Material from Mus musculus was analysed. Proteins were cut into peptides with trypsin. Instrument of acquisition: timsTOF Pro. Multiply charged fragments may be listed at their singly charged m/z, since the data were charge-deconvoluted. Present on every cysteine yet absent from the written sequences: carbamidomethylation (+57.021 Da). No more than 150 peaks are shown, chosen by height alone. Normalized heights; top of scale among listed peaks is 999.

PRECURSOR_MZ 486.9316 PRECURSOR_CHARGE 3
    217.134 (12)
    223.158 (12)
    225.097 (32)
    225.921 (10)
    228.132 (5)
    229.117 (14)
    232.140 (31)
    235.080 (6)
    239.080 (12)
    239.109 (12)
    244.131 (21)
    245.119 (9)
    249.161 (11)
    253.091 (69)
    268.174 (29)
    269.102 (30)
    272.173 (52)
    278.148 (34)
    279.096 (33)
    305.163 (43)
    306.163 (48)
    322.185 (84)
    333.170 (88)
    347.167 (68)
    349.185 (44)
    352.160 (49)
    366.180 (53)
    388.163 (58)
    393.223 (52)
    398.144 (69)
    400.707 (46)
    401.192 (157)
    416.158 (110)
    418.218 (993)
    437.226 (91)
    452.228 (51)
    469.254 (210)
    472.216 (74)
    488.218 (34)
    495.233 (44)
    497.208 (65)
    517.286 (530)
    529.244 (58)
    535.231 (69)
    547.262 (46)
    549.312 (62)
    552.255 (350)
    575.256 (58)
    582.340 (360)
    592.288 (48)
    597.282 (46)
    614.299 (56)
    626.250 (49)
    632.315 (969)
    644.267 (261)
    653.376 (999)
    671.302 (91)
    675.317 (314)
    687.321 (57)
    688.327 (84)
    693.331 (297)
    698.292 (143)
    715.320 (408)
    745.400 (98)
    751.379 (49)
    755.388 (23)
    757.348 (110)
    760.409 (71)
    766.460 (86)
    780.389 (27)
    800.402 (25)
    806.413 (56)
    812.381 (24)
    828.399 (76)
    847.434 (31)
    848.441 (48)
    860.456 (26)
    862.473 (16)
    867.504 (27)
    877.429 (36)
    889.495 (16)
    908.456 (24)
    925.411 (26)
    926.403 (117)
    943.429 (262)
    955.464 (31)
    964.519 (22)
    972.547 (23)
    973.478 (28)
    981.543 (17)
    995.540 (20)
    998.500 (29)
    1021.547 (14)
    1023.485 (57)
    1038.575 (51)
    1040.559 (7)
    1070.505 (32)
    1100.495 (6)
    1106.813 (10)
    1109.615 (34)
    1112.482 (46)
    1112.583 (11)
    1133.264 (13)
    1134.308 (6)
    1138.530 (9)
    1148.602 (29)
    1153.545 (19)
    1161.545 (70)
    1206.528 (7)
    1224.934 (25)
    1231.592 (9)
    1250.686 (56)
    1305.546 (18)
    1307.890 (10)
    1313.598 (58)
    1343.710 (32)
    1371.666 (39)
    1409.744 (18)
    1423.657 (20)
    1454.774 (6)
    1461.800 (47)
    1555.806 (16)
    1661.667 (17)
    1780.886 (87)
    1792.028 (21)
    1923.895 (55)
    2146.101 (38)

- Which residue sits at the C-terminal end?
  Arginine, i.e. R.

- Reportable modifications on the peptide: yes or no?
  No reportable modification.

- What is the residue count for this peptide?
  Residue count: 13.

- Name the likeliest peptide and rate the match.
    PVSHGNTIALFFR, high

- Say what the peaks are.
  * 305.163 = y2-17
* 322.185 = y2
* 347.167 = b7^2
* 452.228 = y3-17
* 469.254 = y3
* 575.256 = b6-17
* 582.340 = y4
* 592.288 = b6
* 653.376 = y5
* 675.317 = b7-18
* 693.331 = b7
* 766.460 = y6
* 806.413 = b8
* 867.504 = y7
* 964.519 = y8-17
* 981.543 = y8
* 1021.547 = y9-17
* 1038.575 = y9
* 1343.710 = y12-18

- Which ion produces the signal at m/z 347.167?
  m/z 347.167 corresponds to b7^2, i.e. the first 7 residues (PVSHGNT), charge 2+.